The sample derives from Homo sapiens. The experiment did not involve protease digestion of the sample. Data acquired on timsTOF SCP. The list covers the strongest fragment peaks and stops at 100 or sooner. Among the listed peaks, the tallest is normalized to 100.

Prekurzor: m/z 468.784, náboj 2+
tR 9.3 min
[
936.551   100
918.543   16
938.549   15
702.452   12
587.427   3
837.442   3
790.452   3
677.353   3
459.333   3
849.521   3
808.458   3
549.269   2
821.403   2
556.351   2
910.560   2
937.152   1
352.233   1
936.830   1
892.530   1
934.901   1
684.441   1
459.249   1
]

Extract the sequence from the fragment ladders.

A precursor at m/z 468.784 with charge 2+ means a neutral mass of 935.553 Da.

The y series is read from the C-terminus and starts from water plus a proton (19.018):
y? 459.333: +440.315 = an unresolved gap
y? 587.427: +128.094 = K
y? 702.452: +115.025 = D
y? 849.521: +147.069 = F
From: last y ion; to: whole peptide (MH+); difference: 87.04 = S

b series from the N-terminal end, starting value H+ (1.007):
b? 549.269: +548.262 = an unresolved gap
b? 790.452: +241.183 = tentatively K + L/I, order unknown
How far from the last b ion to MH+ minus water? 128.10 = K

Given the precursor mass, the b ion at 549.269 and the y ion at 459.333 break bonds that are 71.03 apart: A

Result: SFDKA[241.183]K, incomplete where a mass is shown.

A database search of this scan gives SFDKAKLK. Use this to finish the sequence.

The gap of 241.183 is KL, calculated 241.179.
Its calculated mass is 935.544 Da, and the precursor gives 935.553.

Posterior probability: 0.99
Peak assignments: 936.551 = precursor | 702.452 = y6 | 587.427 = y5 | 790.452 = b7 | 459.333 = y4 | 849.521 = y7 | 549.269 = b5 | 684.441 = y6-18